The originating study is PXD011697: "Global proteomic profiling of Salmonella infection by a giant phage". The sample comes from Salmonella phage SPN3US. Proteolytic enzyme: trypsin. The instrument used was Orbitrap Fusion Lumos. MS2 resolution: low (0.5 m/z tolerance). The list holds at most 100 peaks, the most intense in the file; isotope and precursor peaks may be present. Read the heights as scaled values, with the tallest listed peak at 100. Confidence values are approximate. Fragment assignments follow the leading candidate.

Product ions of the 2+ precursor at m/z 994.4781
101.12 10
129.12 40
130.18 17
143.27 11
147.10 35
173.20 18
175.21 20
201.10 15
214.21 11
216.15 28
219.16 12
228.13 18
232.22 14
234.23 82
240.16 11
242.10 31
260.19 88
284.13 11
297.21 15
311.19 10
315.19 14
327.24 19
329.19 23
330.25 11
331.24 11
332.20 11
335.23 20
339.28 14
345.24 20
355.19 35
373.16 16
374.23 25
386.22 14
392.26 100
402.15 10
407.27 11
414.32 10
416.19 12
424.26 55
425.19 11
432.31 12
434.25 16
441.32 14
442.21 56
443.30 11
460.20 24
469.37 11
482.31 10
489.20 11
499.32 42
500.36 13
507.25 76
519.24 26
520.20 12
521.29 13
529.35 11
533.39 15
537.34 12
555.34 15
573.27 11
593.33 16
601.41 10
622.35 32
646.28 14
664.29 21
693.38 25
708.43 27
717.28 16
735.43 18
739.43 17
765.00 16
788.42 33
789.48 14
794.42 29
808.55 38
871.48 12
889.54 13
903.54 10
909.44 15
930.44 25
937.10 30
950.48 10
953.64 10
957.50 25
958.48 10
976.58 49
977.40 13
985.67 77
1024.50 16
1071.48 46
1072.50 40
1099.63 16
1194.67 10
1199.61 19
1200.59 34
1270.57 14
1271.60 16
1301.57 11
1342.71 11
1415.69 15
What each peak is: 147.10 [y(1)+] | 234.23 [y(2)+] | 335.23 [y(3)+] | 392.26 [y(4)+] | 507.25 [y(5)+] | 622.35 [y(6)+] | 693.38 [y(7)+] | 794.42 [y(8)+] | 957.50 [y(9)+] | 1099.63 [y(10)+] | 1200.59 [y(11)+] | 1301.57 [y(12)+] | 1415.69 [y(13)+] | 708.43 [y(13)++] | 765.00 [y(14)++] | 808.55 [y(15)++] | 937.10 [y(18)++] | 173.20 [b(2)+] | 260.19 [b(3)+] | 373.16 [b(4)+] | 460.20 [b(5)+] | 573.27 [b(6)+] | 788.42 [b(8)+] | 889.54 [b(9)+] | 1194.67 [b(11)+] | 129.12 [y(1)-H2O+] | 216.15 [y(2)-H2O+] | 374.23 [y(4)-H2O+] | 242.10 [b(3)-H2O+] | 355.19 [b(4)-H2O+] | 442.21 [b(5)-H2O+] | 555.34 [b(6)-H2O+] | 871.48 [b(9)-H2O+] | 232.22 [a(3)+] | 345.24 [a(4)+] | 432.31 [a(5)+] | 985.67 [precursor-H2O++] | 443.30 [b(5)-H2O+ 13C] | 789.48 [b(8)+ 13C] | 958.48 [y(9)+ 13C]
Sequence: DGSISINTTK(me)YTADDGTSK [highly likely, 90%]
Modified residues: methylation on K10
Chemical formula: C82H134N22O35
Calculated monoisotopic mass: 1986.9382 Da
Precursor error: +1.7 ppm
Explained intensity: 55%
Cleavages seen: 18 of 18
Measured neutral mass: 1986.942 Da